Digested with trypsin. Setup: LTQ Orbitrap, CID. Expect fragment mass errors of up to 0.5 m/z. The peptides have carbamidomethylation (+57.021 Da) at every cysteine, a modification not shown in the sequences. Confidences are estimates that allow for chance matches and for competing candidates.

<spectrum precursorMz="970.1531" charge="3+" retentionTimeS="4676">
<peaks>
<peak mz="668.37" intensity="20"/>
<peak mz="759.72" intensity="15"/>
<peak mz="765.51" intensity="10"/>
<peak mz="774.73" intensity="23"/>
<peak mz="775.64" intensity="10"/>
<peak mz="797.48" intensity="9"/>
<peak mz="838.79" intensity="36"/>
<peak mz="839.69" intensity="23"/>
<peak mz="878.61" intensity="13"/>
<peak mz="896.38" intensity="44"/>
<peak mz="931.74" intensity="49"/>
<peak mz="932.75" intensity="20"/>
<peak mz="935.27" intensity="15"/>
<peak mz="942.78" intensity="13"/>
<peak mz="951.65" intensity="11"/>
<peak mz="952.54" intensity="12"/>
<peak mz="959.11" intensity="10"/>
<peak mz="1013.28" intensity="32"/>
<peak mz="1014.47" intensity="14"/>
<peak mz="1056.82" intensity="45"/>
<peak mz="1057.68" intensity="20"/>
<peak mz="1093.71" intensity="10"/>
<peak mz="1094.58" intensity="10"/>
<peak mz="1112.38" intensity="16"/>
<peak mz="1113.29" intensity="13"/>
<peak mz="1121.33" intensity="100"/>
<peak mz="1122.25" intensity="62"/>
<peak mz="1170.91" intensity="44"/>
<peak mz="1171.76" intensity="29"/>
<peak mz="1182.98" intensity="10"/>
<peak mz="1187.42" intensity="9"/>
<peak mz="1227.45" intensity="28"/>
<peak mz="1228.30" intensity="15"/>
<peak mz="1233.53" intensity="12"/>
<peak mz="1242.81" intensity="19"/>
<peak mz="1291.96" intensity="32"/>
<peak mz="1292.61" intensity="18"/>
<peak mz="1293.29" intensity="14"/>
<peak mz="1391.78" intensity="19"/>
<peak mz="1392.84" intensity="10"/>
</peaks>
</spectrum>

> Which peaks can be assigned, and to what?
y6 = 765.51, y7 +L = 878.61, y12 = 1391.78, y13^2 +R = 774.73, y14^2 +Q = 838.79, y15^2 +D = 896.38, y16^2 +A = 931.74, y17^2 +Y = 1013.28, y18^2 +S = 1056.82, y19^2 +E = 1121.33, y20^2 +V = 1170.91, y21^2 +L = 1227.45, y22^2 +E = 1291.96, b5 = 668.37, b6 +E = 797.48, b10 = 1233.53, b12^2 +QR = 759.72, b21^2 = 1242.81, y12 13C = 1392.84

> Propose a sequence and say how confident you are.
YYELVESYADQRPESSLLNLISYR
Chance of being right: 99%

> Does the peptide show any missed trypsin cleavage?
None were missed.

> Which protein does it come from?
Tuberin (Tsc2, Q61037), residues 407 to 430.